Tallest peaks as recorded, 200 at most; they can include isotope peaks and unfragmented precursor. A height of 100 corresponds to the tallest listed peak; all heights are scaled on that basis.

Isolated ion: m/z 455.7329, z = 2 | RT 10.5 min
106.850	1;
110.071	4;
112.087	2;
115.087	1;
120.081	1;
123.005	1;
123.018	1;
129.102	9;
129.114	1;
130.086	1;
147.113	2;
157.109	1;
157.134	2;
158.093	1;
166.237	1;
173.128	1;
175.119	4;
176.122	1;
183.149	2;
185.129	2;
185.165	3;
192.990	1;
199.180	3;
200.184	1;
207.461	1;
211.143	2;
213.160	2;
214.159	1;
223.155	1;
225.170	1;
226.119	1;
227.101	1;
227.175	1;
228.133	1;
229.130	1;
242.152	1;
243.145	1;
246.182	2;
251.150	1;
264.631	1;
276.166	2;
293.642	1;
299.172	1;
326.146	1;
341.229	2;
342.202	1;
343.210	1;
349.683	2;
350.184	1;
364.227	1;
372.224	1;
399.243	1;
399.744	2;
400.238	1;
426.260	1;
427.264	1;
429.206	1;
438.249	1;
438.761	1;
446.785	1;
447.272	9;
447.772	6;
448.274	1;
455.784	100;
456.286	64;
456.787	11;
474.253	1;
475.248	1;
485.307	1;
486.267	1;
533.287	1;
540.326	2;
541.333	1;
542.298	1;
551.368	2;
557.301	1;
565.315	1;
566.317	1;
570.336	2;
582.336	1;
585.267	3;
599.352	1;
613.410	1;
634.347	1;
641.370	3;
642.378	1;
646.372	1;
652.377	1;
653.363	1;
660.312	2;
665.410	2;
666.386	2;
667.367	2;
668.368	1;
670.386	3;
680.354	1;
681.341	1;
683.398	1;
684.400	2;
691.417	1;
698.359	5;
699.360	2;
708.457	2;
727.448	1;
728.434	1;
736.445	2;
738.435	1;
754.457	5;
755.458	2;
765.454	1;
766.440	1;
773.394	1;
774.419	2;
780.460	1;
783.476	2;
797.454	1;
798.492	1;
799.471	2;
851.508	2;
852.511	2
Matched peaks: imm H 110.07 | y1 175.12 | imm R-NH3 112.09 | y6 660.31 | y1-H2O 157.11 | b2 251.15 | y1-NH3 158.09 | y7 773.39 | y4 474.25 | a2 223.16 | imm R 129.11 | y3 343.21 | y1 M+1 176.12 | y2-NH3 229.13
Rank 1: HLADMPAR, 0.90
Modified residues: none
Elemental formula: C38H63N13O11S
Calculated mass: 909.4491 Da
Error: +2.4 ppm
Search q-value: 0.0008
Protein: CRISPR-associated endonuclease Cas1 (cas1, B2UP48)
Taxon: Akkermansia muciniphila

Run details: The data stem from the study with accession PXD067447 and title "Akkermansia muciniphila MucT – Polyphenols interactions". The material is from Akkermansia muciniphila ATCC BAA-835. Experimental condition: strain: MucT (ATCC BAA-835); material: cells; medium: basal medium; treatment: vehicle control; time: 21 h. Digestion protease: trypsin. These are HCD spectra acquired on Orbitrap Exploris 480.